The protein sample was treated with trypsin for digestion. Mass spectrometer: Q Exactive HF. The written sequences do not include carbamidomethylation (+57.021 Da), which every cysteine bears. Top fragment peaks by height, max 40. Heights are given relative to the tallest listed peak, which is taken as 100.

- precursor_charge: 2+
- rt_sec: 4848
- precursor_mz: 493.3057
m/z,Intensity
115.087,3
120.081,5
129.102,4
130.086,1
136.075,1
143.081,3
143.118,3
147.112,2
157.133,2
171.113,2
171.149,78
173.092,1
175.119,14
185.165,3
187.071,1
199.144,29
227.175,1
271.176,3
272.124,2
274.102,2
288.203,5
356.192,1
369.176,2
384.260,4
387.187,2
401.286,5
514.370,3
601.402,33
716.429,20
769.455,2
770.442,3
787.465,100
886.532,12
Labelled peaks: 175.12 = y1, 288.20 = y2, 401.29 = y3, 514.37 = y4, 601.40 = y5, 716.43 = y6, 787.47 = y7, 886.53 = y8, 199.14 = b2, 271.18 = y2-NH3, 384.26 = y3-NH3, 769.46 = y7-H2O, 770.44 = y7-NH3, 171.15 = a2, 143.12 = VA-CO internal, 171.11 = VA internal, 187.07 = AD internal, 227.18 = IL internal, 274.10 = ADS internal, 387.19 = ADSI internal
Assignment: VVADSILLR
Confidence: secure
PTMs: none; Molecular formula: C44H80N12O13; Calculated monoisotopic mass: 984.5968 Da; Mass error: +0.1 ppm; Bonds covered: 8 of 8; Measured neutral mass: 984.597 Da; Residues the ladder does not order: none